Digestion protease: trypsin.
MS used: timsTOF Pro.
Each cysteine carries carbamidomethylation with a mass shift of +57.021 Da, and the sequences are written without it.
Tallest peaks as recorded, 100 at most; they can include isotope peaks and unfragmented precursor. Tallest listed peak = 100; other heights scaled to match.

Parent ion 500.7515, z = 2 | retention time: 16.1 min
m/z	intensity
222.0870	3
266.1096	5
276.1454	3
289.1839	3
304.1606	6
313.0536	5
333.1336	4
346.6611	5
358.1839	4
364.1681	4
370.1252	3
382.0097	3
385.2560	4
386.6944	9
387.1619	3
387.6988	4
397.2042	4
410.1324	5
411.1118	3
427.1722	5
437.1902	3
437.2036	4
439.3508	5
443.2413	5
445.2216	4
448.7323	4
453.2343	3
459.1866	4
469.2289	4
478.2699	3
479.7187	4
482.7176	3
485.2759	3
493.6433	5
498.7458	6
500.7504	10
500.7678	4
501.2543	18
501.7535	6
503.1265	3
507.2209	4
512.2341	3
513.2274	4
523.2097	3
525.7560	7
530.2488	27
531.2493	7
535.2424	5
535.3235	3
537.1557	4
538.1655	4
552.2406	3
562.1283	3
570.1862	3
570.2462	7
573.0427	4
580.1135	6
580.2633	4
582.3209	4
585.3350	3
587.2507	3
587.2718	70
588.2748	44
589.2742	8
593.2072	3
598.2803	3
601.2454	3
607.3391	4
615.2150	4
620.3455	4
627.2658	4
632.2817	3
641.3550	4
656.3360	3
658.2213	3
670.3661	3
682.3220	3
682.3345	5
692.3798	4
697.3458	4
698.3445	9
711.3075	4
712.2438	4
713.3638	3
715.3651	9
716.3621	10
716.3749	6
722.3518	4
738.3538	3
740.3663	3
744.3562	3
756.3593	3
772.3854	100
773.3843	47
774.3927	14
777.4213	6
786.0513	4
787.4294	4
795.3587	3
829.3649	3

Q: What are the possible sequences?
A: DIGKGPEER (near certain)

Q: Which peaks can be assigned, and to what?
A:
772.3854  y7
587.2718  y5
773.3843  y7 iso1
588.2748  y5 iso1
530.2488  y4
774.3927  y7 iso2
500.7504  prec++
715.3651  y6
386.6944  y7++
698.3445  y6-NH3
589.2742  y5 iso2
570.2462  y5-NH3
531.2493  y4 iso1
716.3749  y6 iso1
304.1606  y2
443.2413  y8++
697.3458  b7
397.2042  b4-NH3
358.1839  y6++
513.2274  y4-NH3
276.1454  b6-NH3++
512.2341  y4-H2O
453.2343  b5-H2O